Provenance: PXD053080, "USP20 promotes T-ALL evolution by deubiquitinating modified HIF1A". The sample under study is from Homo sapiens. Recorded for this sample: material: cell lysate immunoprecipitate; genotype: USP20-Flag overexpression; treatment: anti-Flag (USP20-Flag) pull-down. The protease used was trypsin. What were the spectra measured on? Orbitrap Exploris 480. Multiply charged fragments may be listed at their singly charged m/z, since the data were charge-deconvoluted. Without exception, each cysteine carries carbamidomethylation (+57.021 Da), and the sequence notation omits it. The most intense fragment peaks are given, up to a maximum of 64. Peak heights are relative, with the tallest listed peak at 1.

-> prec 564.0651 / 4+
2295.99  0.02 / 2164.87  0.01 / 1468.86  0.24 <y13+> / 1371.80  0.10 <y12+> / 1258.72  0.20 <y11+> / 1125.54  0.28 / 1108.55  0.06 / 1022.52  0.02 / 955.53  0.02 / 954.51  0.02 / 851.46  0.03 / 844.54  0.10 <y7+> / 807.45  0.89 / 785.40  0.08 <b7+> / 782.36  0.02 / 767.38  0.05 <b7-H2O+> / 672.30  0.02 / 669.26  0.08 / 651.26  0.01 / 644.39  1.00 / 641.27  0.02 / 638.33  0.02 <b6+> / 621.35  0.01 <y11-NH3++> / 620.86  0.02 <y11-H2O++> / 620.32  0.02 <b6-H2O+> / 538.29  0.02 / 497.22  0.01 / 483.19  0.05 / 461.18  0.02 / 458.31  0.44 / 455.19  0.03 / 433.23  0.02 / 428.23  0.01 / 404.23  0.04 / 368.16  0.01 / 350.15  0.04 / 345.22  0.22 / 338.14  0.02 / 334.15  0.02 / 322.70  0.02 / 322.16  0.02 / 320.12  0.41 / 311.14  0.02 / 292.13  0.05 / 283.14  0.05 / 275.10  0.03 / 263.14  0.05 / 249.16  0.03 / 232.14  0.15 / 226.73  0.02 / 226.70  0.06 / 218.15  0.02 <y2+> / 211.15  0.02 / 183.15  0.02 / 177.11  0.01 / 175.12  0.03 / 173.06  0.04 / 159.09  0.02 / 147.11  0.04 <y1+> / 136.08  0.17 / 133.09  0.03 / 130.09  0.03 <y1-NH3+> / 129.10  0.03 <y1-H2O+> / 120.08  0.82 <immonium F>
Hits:
1. INSHVSFPLEGLDLRPFLAK 90%
Mass error: -0.2 ppm; Matched intensity: 27%; Backbone bonds with an ion: 7 of 19; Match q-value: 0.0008; Residues the ladder does not order: I1-S6, E10-D13, L14-L18